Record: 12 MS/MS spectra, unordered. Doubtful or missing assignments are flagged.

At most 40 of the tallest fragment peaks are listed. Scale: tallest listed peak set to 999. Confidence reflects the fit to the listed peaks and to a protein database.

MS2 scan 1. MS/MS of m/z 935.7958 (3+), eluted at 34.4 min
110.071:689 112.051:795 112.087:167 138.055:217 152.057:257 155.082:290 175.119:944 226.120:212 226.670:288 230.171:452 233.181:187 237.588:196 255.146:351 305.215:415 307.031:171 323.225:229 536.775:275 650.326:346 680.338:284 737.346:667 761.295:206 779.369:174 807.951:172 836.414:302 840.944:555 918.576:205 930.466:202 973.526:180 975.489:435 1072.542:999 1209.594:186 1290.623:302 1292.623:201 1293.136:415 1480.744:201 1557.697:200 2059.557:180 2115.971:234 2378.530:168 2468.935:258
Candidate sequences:
1. (+304.21)-LM(+15.99)ENMRNDIASHPPVEGSYAPR at M+1	0.50
2. (+304.21)-LMENM(+15.99)RNDIASHPPVEGSYAPR at M+1	0.35
3. something else	0.15
Measured neutral mass: 2804.366 Da (M+1 peak)
Fragment ions under the best match:
| m/z | ion |
|---|---|
| 175.119 | y1 |
| 650.326 | y6 |
| 779.369 | y7 |
| 975.489 | y9 |
| 1072.542 | y10 |
| 536.775 | y10^2 |
| 1480.744 | y14 |
| 1209.594 | b7 |
| 255.146 | y2-NH3 |
| 110.071 | imm(H) |
| 112.087 | imm(R-NH3) |
| 305.215 | cleaved tag |

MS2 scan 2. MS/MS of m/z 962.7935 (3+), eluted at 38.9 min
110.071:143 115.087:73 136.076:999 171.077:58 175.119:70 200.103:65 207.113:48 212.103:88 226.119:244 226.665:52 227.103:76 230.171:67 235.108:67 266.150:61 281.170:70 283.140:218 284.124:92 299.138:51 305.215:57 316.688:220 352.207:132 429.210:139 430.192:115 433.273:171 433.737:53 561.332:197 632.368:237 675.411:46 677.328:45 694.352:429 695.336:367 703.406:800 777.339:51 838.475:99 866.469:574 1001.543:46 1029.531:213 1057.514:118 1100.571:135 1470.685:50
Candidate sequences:
1. (+304.21)-QQAAYYAQTSPQGMPQ(+0.98)HPPAPQGQ	0.50
2. (+304.21)-QQAAYYAQTSPQGMPQHPPAPQGQ(+0.98)	0.25
3. something else	0.25
Measured neutral mass: 2885.359 Da
Fragment ions under the best match:
| m/z | ion |
|---|---|
| 429.210 | y4 |
| 694.352 | y7 |
| 1057.514 | y10 |
| 1470.685 | y14 |
| 433.273 | b1 |
| 561.332 | b2 |
| 632.368 | b3 |
| 703.406 | b4 |
| 866.469 | b5 |
| 1029.531 | b6 |
| 1100.571 | b7 |
| 677.328 | y7-NH3 |
| 675.411 | a4 |
| 838.475 | a5 |
| 1001.543 | a6 |
| 200.103 | int. QA |
| 207.113 | int. AY-CO |
| 226.119 | int. PQ |
| 227.103 | int. PQ(+0.98) |
| 235.108 | int. AY |
| 266.150 | int. PPA |
| 283.140 | int. PQG |
| 110.071 | imm(H) |
| 136.076 | imm(Y) |
| 305.215 | cleaved tag |

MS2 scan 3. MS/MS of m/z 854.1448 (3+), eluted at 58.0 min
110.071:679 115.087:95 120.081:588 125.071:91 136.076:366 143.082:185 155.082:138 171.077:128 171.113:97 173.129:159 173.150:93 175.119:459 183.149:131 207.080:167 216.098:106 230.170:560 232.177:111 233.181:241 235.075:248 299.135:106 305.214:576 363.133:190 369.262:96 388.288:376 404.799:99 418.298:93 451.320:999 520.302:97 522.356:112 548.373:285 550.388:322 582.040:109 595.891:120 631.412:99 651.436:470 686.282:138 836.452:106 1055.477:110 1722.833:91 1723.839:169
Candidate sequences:
1. (+304.21)-K(+304.21)VPGVTAIELGEETCTFR at M+2	0.80
2. something else	0.20
Measured neutral mass: 2559.413 Da (M+2 peak)
Fragment ions:
| m/z | ion |
|---|---|
| 175.119 | y1 |
| 1055.477 | y9 |
| 1722.833 | y16 |
| 369.262 | b1^2 |
| 595.891 | b6^2 |
| 631.412 | b7^2 |
| 120.081 | imm(F) |
| 305.214 | cleaved tag |
| 1723.839 | y16 iso1 |

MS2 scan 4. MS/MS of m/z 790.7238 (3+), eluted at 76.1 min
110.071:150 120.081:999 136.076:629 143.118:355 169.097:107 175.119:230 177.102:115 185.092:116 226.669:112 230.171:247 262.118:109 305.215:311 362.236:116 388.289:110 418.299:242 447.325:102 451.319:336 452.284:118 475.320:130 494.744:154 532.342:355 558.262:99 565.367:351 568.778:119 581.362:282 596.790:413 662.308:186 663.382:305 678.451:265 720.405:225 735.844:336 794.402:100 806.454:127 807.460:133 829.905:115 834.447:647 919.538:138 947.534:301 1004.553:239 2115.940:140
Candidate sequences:
1. (+304.21)-GIGMGNIGPAGM(+15.99)GMEGIGFGIN	0.45
2. (+304.21)-GIGMGNIGPAGMGM(+15.99)EGIGFGIN	0.45
Measured neutral mass: 2369.150 Da
Fragment ions under the best match:
| m/z | ion |
|---|---|
| 362.236 | b1 |
| 475.320 | b2 |
| 532.342 | b3 |
| 663.382 | b4 |
| 720.405 | b5 |
| 834.447 | b6 |
| 947.534 | b7 |
| 1004.553 | b8 |
| 447.325 | a2 |
| 806.454 | a6 |
| 919.538 | a7 |
| 262.118 | int. GFG |
| 120.081 | imm(F) |
| 305.215 | cleaved tag |
| 807.460 | a6 iso1 |

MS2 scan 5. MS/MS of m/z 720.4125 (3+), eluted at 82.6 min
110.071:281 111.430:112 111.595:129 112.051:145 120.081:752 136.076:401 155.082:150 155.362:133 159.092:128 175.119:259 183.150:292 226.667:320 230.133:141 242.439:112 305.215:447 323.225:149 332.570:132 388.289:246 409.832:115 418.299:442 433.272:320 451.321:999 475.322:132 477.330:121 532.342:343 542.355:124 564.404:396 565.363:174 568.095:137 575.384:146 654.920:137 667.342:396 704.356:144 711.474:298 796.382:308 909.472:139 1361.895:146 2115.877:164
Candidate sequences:
1. (+304.21)-QVC(+31.99)EIIESPLFLK(+304.21)	0.90
Modifications: a TMTpro tag on the N-terminus, dioxidation on C3 and a TMTpro tag on K13
Elemental formula: C86[13C]14H165N17[15N]4O28S
Monoisotopic mass: 2158.2205 Da
Measured neutral mass: 2158.216 Da
Fragment ions:
| m/z | ion |
|---|---|
| 451.321 | y1 |
| 564.404 | y2 |
| 711.474 | y3 |
| 433.272 | b1 |
| 532.342 | b2 |
| 667.342 | b3 |
| 796.382 | b4 |
| 909.472 | b5 |
| 120.081 | imm(F) |
| 305.215 | cleaved tag |

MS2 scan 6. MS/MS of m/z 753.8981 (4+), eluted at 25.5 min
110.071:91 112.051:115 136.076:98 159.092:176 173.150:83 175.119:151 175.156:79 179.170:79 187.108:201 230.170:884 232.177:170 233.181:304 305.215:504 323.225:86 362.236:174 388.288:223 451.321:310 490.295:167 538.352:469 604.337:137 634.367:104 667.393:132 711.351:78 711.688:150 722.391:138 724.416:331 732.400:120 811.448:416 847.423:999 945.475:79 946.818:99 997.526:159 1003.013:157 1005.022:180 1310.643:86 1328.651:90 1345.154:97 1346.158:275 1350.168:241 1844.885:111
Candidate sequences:
1. (+304.21)-GQNQDYRGGK(+304.21)NSTWSGESK(+304.21) at M+1	0.90
2. (+304.21)-GQNQDYRGGK(+304.21)N(+0.98)STWSGESK(+304.21)	0.05
Modifications: a TMTpro tag on the N-terminus, a TMTpro tag on K10 and a TMTpro tag on K19
Elemental formula: C110[13C]21H206N32[15N]6O42
Monoisotopic mass: 3010.5678 Da
Measured neutral mass: 3011.563 Da (M+1 peak)
Fragment ions under the best match:
| m/z | ion |
|---|---|
| 451.321 | y1 |
| 538.352 | y2 |
| 667.393 | y3 |
| 724.416 | y4 |
| 811.448 | y5 |
| 997.526 | y6 |
| 722.391 | y14^3 |
| 362.236 | b1 |
| 490.295 | b2 |
| 604.337 | b3 |
| 732.400 | b4 |
| 847.423 | b5 |
| 136.076 | imm(Y) |
| 159.092 | imm(W) |
| 305.215 | cleaved tag |

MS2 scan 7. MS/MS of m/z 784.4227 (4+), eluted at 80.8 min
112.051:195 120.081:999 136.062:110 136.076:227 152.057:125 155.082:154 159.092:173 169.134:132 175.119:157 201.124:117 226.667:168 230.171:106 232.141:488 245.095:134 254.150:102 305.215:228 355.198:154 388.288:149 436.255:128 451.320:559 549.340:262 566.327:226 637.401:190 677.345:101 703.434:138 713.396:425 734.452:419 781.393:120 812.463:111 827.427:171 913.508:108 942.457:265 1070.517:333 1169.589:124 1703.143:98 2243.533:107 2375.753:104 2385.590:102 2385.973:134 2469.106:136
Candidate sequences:
1. (+304.21)-MLYDDAGVPISAM(+15.99)FITPGVTPWK(+304.21) at M+1	0.85
2. something else	0.15
Modifications: a TMTpro tag on the N-terminus, oxidation on M13 and a TMTpro tag on K23
Elemental formula: C133[13C]14H227N27[15N]4O39S2
Monoisotopic mass: 3132.6525 Da
Measured neutral mass: 3133.662 Da (M+1 peak)
Fragment ions:
| m/z | ion |
|---|---|
| 451.320 | y1 |
| 637.401 | y2 |
| 734.452 | y3 |
| 436.255 | b1 |
| 549.340 | b2 |
| 827.427 | b4 |
| 942.457 | b5 |
| 1070.517 | b7 |
| 1169.589 | b8 |
| 155.082 | int. PG |
| 201.124 | int. IS |
| 254.150 | int. GVP |
| 355.198 | int. TPGV |
| 120.081 | imm(F) |
| 136.076 | imm(Y) |
| 159.092 | imm(W) |
| 305.215 | cleaved tag |

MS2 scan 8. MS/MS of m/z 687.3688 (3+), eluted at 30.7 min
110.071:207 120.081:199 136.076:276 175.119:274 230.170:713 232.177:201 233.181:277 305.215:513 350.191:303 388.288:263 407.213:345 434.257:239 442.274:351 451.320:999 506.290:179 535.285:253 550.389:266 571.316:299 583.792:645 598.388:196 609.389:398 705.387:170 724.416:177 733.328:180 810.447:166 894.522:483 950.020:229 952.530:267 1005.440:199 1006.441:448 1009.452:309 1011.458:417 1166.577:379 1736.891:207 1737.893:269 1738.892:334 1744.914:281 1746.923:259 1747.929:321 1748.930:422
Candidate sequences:
1. (+304.21)-EFRGQEN(+0.98)GLDGTK(+304.21)	0.75
2. something else	0.25
Measured neutral mass: 2059.085 Da
Fragment ions:
| m/z | ion |
|---|---|
| 451.320 | y1 |
| 609.389 | y3 |
| 724.416 | y4 |
| 894.522 | y6 |
| 434.257 | b1 |
| 1166.577 | b7 |
| 583.792 | b7^2 |
| 120.081 | imm(F) |
| 305.215 | cleaved tag |

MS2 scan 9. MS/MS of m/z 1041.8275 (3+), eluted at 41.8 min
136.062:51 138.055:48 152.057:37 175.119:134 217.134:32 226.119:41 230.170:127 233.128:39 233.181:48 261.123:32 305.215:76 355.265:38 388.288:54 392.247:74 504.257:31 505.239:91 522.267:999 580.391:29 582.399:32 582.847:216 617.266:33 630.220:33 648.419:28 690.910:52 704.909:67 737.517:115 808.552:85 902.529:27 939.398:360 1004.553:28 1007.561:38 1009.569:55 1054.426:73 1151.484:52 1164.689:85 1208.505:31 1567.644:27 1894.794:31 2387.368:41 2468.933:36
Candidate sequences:
1. (+304.21)-K(+304.21)APGSDPFM(+15.99)SSGQGPN(+0.98)GGMGDPYSR at M+1	0.90
Modifications: a TMTpro tag on the N-terminus, a TMTpro tag on K1, oxidation on M9 and deamidation on N16
Elemental formula: C120[13C]14H206N32[15N]4O45S2
Monoisotopic mass: 3121.4730 Da
Measured neutral mass: 3122.461 Da (M+1 peak)
Fragment ions:
| m/z | ion |
|---|---|
| 175.119 | y1 |
| 522.267 | y4 |
| 939.398 | y9 |
| 1054.426 | y10 |
| 1151.484 | y11 |
| 1208.505 | y12 |
| 1567.644 | y16 |
| 737.517 | b1 |
| 808.552 | b2 |
| 1164.689 | b6 |
| 582.847 | b6^2 |
| 704.909 | b8^2 |
| 504.257 | y4-H2O |
| 505.239 | y4-NH3 |
| 1894.794 | y19-CH4SO |
| 226.119 | int. APG |
| 233.128 | int. PY-CO |
| 261.123 | int. PY |
| 305.215 | cleaved tag |

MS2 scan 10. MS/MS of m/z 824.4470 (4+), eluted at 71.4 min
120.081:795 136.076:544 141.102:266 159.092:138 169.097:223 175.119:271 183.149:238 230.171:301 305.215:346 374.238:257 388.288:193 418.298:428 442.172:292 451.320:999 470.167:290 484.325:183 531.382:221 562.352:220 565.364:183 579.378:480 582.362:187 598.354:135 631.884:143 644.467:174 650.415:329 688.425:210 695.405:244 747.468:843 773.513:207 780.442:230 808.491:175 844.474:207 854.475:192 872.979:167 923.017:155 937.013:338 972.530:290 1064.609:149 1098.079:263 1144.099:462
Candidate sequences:
1. (+304.21)-LLIEMEQRLEQGQAIDDLM(+15.99)PAQK(+304.21) at M+1	0.99
Modifications: a TMTpro tag on the N-terminus, oxidation on M19 and a TMTpro tag on K23
Elemental formula: C130[13C]14H243N33[15N]4O45S2
Monoisotopic mass: 3292.7656 Da
Measured neutral mass: 3293.759 Da (M+1 peak)
Fragment ions:
| m/z | ion |
|---|---|
| 451.320 | y1 |
| 579.378 | y2 |
| 650.415 | y3 |
| 747.468 | y4 |
| 374.238 | y4^2 |
| 418.298 | b1 |
| 531.382 | b2 |
| 644.467 | b3 |
| 773.513 | b4 |
| 780.442 | b10^2 |
| 844.474 | b11^2 |
| 872.979 | b12^2 |
| 937.013 | b13^2 |
| 972.530 | b14^2 |
| 1144.099 | b17^2 |
| 562.352 | y2-NH3 |
| 141.102 | int. PA-CO |
| 169.097 | int. PA |
| 305.215 | cleaved tag |

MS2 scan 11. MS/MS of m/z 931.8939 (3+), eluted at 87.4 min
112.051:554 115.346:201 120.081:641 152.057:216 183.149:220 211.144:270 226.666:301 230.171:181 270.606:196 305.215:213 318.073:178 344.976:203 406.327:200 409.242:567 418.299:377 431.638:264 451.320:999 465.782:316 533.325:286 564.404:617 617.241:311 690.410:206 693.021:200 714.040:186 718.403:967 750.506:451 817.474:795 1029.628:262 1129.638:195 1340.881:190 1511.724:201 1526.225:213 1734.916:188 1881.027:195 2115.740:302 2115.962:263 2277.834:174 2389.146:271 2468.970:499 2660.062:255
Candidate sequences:
1. (+304.21)-LN(+0.98)GQVLVFTLPLTDQVSVIK(+304.21)	0.90
Modifications: a TMTpro tag on the N-terminus, deamidation on N2 and a TMTpro tag on K20
Elemental formula: C117[13C]14H219N25[15N]4O36
Monoisotopic mass: 2792.6549 Da
Measured neutral mass: 2792.660 Da
Fragment ions:
| m/z | ion |
|---|---|
| 451.320 | y1 |
| 564.404 | y2 |
| 750.506 | y4 |
| 418.299 | b1 |
| 533.325 | b2 |
| 718.403 | b4 |
| 817.474 | b5 |
| 1029.628 | b7 |
| 690.410 | a4 |
| 183.149 | int. LP-CO |
| 211.144 | int. LP |
| 120.081 | imm(F) |
| 305.215 | cleaved tag |

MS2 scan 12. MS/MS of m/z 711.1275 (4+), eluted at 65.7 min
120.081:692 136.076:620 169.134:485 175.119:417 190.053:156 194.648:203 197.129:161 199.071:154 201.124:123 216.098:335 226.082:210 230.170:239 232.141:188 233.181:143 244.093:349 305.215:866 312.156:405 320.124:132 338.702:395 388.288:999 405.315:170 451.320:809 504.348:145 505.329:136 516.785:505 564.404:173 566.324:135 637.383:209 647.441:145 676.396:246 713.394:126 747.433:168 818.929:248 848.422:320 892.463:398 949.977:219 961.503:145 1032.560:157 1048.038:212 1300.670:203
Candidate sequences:
1. NEK(+304.21)APVDFGYVGIDSILEQMRR	0.90
Modifications: a TMTpro tag on K3
Elemental formula: C119[13C]7H202N32[15N]2O38S
Monoisotopic mass: 2840.4816 Da
Measured neutral mass: 2840.481 Da
Fragment ions:
| m/z | ion |
|---|---|
| 175.119 | y1 |
| 1032.560 | y8 |
| 516.785 | y8^2 |
| 818.929 | y14^2 |
| 892.463 | y15^2 |
| 949.977 | y16^2 |
| 1048.038 | y18^2 |
| 244.093 | b2 |
| 676.396 | b3 |
| 338.702 | b3^2 |
| 747.433 | b4 |
| 1300.670 | y11-NH3 |
| 226.082 | b2-H2O |
| 216.098 | a2 |
| 169.134 | int. PV-CO |
| 197.129 | int. PV |
| 201.124 | int. SI |
| 312.156 | int. PVD |
| 320.124 | int. DFG |
| 504.348 | int. K(+304.21)A |
| 120.081 | imm(F) |
| 136.076 | imm(Y) |
| 305.215 | cleaved tag |

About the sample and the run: Taxonomy: Homo sapiens. Experimental condition: strain: LNCaP; material: nuclear lysate. Peptides were produced with trypsin as the protease. The peptide ions were fragmented by HCD; the mass spectrometer was Orbitrap Exploris 480.